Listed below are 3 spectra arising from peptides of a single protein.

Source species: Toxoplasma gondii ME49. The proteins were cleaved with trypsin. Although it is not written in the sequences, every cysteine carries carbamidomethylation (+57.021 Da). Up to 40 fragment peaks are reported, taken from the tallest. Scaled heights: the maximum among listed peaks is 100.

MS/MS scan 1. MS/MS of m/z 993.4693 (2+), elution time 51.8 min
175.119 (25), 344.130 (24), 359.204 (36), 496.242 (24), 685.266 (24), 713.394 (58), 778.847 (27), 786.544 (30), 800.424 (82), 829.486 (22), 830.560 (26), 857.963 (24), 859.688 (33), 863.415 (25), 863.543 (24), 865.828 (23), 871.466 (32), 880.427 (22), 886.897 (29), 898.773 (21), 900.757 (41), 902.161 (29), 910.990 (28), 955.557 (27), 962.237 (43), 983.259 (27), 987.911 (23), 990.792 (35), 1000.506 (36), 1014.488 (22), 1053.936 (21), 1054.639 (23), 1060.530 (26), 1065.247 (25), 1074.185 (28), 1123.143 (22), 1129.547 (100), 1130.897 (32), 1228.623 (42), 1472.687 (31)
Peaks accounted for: [(175.119, "y1 +R"), (359.204, "y3 +PS"), (713.394, "y7"), (800.424, "y8 +S"), (871.466, "y9 +A"), (1000.506, "y10 +E"), (1129.547, "y11 +E"), (1228.623, "y12 +V"), (1472.687, "y14 +DE"), (496.242, "b5-H2O")]
Putative IDs: {"IADDVDEVEEASPLGSPSR": "99%"}

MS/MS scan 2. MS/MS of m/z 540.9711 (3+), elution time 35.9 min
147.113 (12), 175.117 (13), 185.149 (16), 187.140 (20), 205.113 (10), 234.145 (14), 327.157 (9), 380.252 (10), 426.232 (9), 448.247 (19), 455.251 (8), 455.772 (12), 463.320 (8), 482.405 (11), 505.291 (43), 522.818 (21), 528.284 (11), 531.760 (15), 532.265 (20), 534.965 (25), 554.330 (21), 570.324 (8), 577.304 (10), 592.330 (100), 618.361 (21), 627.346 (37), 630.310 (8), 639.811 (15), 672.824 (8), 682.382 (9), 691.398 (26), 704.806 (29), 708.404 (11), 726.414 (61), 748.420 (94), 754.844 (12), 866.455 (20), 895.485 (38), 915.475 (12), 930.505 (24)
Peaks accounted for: [(147.113, "y1 +K"), (234.145, "y2 +S"), (592.330, "y6"), (691.398, "y7 +V"), (748.420, "y8 +G"), (895.485, "y9 +F"), (448.247, "y9++"), (570.324, "b6"), (627.346, "b7 +G"), (726.414, "b8 +V"), (930.505, "b10 +FG"), (708.404, "b8-H2O"), (534.965, "precursor-H2O+++"), (426.232, "internal PTAGV")]
Putative IDs: {"ATKPTAGVFGVSGTLSK": "99%"}

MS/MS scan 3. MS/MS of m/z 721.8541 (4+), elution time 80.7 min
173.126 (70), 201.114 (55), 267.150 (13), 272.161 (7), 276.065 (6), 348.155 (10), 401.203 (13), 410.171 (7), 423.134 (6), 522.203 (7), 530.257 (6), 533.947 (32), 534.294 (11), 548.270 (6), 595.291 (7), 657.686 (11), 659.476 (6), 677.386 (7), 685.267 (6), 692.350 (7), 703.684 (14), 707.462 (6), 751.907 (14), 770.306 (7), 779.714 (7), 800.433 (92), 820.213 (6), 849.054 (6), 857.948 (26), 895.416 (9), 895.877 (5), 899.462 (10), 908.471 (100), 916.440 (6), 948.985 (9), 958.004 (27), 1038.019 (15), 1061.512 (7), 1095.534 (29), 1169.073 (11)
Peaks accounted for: [(1061.512, "y8"), (751.907, "y12++"), (800.433, "y13++ +P"), (857.948, "y14++ +D"), (908.471, "y15++ +T"), (958.004, "y16++ +V"), (1038.019, "y17++ +C"), (692.350, "y17+++"), (1095.534, "y18++ +D"), (1169.073, "y19++ +F"), (779.714, "y19+++"), (272.161, "b3 +SLA"), (401.203, "b4 +E"), (548.270, "b5 +F"), (899.462, "y15-H2O++"), (530.257, "b5-H2O"), (173.126, "a2"), (276.065, "internal DC"), (348.155, "internal AEF"), (410.171, "internal FFD"), (423.134, "internal FDC"), (522.203, "internal FDCV")]
Putative IDs: {"SLAEFFDCVTDPSLLKEEEEELKR": "99%"}

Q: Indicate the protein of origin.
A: Kinesin heavy chain, putative (TGME49_273560, A0A125YU28).